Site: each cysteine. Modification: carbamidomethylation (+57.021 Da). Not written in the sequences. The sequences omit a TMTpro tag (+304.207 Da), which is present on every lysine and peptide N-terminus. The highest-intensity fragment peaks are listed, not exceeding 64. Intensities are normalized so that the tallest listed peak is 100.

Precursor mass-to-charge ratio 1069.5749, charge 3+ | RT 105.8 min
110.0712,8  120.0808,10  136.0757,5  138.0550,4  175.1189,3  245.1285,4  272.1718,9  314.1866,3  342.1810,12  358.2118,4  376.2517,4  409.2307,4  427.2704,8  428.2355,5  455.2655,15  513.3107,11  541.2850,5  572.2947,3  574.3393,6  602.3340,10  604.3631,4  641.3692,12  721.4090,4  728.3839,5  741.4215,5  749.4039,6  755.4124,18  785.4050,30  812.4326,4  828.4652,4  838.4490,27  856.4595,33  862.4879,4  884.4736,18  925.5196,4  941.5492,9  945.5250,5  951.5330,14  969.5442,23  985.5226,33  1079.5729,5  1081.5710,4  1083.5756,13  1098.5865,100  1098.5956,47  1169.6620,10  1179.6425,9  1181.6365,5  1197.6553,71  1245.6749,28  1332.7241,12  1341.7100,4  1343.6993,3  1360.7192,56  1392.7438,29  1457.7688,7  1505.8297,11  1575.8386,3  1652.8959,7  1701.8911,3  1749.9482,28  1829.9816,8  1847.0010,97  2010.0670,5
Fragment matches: {"y1+": 175.12, "y2+": 272.17, "y3+": 409.23, "y4+": 572.29, "y6+": 728.38, "y7+": 785.41, "y8+": 884.47, "y9+": 985.52, "y11+": 1245.67, "y12+": 1392.74, "y13+": 1505.83, "y14+": 1652.90, "y15+": 1749.95, "y16+": 1847.00, "y17+": 2010.07, "b1+": 376.25, "b2+": 513.31, "b3+": 641.37, "b4+": 755.41, "b5+": 856.46, "b6+": 969.54, "b7+": 1098.59, "b8+": 1197.66, "b9+": 1360.72, "b10+": 1457.77, "b12+": 1701.89, "y16-NH3+": 1829.98, "b5-H2O+": 838.45, "b6-H2O+": 951.53, "b7-NH3++": 541.29, "b8-H2O+": 1179.64, "b9-NH3+": 1343.70, "a5+": 828.47, "a6+": 941.55, "a8+": 1169.66, "a9+": 1332.72, "int(PF)": 245.13, "int(PPF)": 342.18, "int(PFL)": 358.21, "int(PPFL)": 455.27, "int(PPFLF)": 602.33, "int(PPFLFF)": 749.40, "imm H": 110.07, "imm F": 120.08, "imm Y": 136.08}
Rank 1: AHQNTLEVYPPFLFFLTVGGVYHPR
Confidence: 99%
PTMs: only the fixed ones; Calculated mass: 3205.7038 Da; Error: -0.3 ppm; Matched intensity: 86%; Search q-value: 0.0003; Observed mass: 3205.703 Da; Stretches of unproven order: F15-L16, G20-V21

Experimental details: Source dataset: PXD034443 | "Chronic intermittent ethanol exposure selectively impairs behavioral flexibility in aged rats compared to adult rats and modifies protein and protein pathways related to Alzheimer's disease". Sample source (organism): Rattus norvegicus. Experimental condition: material: hippocampus; time: young adult (8 weeks old at start); tmt mix: ethanol gavage and water gavage rats; fraction: 4. For digestion, trypsin was used. Measurements were performed with Q Exactive HF as the instrument.